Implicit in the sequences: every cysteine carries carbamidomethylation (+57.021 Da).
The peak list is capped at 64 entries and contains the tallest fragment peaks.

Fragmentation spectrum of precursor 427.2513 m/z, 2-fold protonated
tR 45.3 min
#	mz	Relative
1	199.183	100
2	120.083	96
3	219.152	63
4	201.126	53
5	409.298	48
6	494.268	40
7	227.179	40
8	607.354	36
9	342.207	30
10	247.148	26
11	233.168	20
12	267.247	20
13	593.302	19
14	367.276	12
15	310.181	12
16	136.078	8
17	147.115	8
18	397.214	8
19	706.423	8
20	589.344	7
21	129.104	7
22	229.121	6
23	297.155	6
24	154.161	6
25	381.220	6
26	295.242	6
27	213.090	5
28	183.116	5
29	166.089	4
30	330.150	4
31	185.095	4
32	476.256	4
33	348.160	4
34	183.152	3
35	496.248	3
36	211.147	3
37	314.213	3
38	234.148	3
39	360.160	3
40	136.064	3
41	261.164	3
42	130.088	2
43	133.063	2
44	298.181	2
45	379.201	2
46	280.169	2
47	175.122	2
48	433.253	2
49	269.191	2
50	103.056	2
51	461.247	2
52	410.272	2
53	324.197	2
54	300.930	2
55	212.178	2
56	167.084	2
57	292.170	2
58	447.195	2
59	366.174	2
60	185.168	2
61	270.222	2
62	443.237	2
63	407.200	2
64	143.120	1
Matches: {"FVLPSYK": "confident"}
Modifications: none
Monoisotopic mass: 852.4745 Da
Precursor error: +15.8 ppm
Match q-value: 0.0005
Neutral mass: 852.488 Da
Order not shown by the fragments: none
Annotated peaks:
147.115	y1
310.181	y2
397.214	y3
494.268	y4
607.354	y5
706.423	y6
247.148	b2
129.104	y1-H2O
130.088	y1-NH3
292.170	y2-H2O
379.201	y3-H2O
476.256	y4-H2O
589.344	y5-H2O
219.152	a2
167.084	int. PS-H2O
183.152	int. LP-CO
185.095	int. PS
211.147	int. LP
280.169	int. LPS-H2O
298.181	int. LPS
330.150	int. PSY-H2O
348.160	int. PSY
461.247	int. LPSY
120.083	F immonium
136.078	Y immonium

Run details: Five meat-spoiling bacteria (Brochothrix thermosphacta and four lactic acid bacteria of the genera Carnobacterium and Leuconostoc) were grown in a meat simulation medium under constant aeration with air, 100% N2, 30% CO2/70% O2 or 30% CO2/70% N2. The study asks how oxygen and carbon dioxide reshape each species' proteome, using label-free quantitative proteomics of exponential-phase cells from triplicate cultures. Experimental condition: material: bacterial cells; medium: meat simulation medium; time: exponential growth phase. The digest was prepared with trypsin. Instrument: Q Exactive HF-X; fragmentation: HCD.